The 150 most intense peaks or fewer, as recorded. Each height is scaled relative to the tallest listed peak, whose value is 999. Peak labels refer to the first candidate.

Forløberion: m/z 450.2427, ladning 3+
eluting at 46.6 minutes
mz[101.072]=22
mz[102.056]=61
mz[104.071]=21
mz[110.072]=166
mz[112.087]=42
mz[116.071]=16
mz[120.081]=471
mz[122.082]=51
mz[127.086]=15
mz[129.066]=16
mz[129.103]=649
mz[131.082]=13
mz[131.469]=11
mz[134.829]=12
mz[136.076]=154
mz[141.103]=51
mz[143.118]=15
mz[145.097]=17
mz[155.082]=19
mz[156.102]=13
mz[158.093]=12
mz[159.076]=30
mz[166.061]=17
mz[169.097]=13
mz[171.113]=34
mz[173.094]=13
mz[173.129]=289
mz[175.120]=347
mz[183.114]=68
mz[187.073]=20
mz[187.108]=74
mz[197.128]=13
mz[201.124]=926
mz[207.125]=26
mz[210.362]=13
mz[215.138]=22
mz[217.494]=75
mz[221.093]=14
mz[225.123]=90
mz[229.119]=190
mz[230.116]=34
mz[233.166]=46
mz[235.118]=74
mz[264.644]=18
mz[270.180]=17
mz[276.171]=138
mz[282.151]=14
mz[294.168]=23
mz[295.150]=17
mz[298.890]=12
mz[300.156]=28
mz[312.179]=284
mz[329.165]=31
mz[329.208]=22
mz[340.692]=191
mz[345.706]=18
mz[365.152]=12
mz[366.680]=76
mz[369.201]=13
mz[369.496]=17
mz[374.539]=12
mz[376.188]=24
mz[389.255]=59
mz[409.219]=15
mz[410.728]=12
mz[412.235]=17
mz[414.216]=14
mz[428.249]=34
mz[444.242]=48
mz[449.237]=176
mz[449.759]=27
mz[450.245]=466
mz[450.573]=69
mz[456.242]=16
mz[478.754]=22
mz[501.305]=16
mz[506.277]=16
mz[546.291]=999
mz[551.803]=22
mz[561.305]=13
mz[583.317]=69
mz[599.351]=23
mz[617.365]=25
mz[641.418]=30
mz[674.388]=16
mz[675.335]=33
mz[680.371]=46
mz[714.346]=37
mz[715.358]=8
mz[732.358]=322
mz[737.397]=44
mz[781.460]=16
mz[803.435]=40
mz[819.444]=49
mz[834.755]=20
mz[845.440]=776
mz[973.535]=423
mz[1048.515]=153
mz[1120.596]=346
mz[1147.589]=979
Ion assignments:
175.120,y1
312.179,y2
225.123,y3++
546.291,y4
675.335,y5
732.358,y6
366.680,y6++
845.440,y7
973.535,y8
1120.596,y9
229.119,b2
376.188,b3
617.365,b5
674.388,b6
803.435,b7
158.093,y1-NH3
294.168,y2-H2O
295.150,y2-NH3
329.165,y5-H2O++
714.346,y6-H2O
414.216,y7-H2O++
478.754,y8-NH3++
551.803,y9-H2O++
599.351,b5-H2O
201.124,a2
444.242,parent-H2O+++
450.245,parent+++
143.118,LG-CO internal
159.076,GE-CO internal
171.113,LG internal
187.073,GE internal
207.125,PH-CO internal
235.118,PH internal
276.171,FK internal
300.156,LGE internal
389.255,LFK internal
428.249,KLGE internal
102.056,imm(E)
110.072,imm(H)
112.087,imm(R-NH3)
120.081,imm(F)
Best hit: DLFKLGEPHHR - very high, 99%
Modifications: none
Mass error: +1.1 ppm
Explained intensity: 64%
Bonds covered: 9 of 10
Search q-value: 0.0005
Observed mass: 1347.706 Da
Order not shown by the fragments: D1-L2

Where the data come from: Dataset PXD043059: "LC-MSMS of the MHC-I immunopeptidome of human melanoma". Organism of origin: Homo sapiens. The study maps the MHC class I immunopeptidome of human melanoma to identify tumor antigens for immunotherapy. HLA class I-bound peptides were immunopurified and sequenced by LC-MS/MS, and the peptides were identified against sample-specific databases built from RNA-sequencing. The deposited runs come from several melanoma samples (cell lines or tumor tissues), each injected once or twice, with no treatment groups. Sample details: extract: MHC class I immunoprecipitated peptides. No protease digestion was performed before the peptides were measured. The mass spectrometer was orbitrap.